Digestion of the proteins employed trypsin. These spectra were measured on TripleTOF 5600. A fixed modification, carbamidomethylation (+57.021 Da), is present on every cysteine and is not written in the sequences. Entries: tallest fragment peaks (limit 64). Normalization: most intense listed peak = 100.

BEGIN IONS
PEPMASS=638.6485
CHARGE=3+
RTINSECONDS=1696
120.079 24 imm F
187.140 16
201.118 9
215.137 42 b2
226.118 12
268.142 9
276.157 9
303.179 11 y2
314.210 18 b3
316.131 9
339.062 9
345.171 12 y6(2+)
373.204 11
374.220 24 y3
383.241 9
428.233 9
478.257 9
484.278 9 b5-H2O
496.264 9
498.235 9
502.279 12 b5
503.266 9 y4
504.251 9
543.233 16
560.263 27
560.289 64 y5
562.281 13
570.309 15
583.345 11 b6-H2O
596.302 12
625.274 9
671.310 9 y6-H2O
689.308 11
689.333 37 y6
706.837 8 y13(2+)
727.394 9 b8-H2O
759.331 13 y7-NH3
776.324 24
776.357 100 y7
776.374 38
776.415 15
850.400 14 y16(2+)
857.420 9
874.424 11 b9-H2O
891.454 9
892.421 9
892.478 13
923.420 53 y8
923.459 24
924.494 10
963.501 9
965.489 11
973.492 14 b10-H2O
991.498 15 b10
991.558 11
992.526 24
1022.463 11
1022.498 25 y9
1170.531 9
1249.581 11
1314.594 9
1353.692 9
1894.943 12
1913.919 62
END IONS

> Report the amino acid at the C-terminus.
R (arginine).

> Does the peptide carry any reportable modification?
Yes. To report: oxidation on M9.

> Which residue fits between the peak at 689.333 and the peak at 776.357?
A gap of 87.024 fits serine (S), residue mass 87.032.

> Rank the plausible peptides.
* TLVSTVGSM(+15.99)VFSEGEAQR, 0.99

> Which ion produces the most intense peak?
The ion y7 gives the peak at m/z 776.357; it corresponds to the last 7 residues (SEGEAQR), charge 1+.